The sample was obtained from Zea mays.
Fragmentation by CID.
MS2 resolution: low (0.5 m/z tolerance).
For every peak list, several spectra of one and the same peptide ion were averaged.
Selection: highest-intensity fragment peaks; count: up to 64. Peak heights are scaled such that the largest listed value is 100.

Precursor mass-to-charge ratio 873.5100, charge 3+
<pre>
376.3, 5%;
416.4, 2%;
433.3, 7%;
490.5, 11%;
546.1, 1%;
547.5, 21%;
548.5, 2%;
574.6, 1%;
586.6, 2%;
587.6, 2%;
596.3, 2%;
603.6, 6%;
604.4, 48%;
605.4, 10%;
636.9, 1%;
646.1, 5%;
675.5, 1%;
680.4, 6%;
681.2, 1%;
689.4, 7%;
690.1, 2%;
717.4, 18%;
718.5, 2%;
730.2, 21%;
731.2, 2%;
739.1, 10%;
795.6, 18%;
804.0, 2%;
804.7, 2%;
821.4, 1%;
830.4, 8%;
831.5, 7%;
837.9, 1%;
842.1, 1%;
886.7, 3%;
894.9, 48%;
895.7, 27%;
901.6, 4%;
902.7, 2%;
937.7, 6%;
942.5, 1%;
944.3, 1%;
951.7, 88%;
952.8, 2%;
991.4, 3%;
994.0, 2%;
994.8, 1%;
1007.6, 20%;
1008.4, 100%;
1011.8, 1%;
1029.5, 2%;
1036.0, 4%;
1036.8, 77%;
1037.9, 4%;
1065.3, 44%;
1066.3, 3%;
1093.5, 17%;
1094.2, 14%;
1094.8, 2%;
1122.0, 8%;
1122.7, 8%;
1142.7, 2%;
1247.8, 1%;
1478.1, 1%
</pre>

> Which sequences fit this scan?
(tmt)-EK(tmt)DC(cam)VTVSVLQALLGGGGK(tmt)
Reliability: confident, 99%
Runners-up: -

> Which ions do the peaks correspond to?
376.3 → y1
433.3 → y2
490.5 → y3
547.5 → y4
548.5 → y4 isotope
604.4 → y5
605.4 → y5 isotope
646.1 → b7++
689.4 → b8++
717.4 → y6
718.5 → y6 isotope
730.2 → b9-H2O++
739.1 → b9++
795.6 → b10++
830.4 → y7
894.9 → b12++ or y16++
901.6 → y8
902.7 → y8 isotope
951.7 → b13++
991.4 → b4
1008.4 → b14++
1036.8 → b15++
1065.3 → b16++
1093.5 → b17++
1122.0 → b18++ or y18-H2O++
1142.7 → y10

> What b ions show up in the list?
b4, b7, b8, b9, b10, b13, b14, b15, b16 and b17.

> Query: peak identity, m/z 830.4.
m/z 830.4, ion y7, the last 7 residues (LLGGGGK), charge 1+.

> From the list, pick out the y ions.
y1, y2, y3, y4, y5, y6, y7, y8 and y10.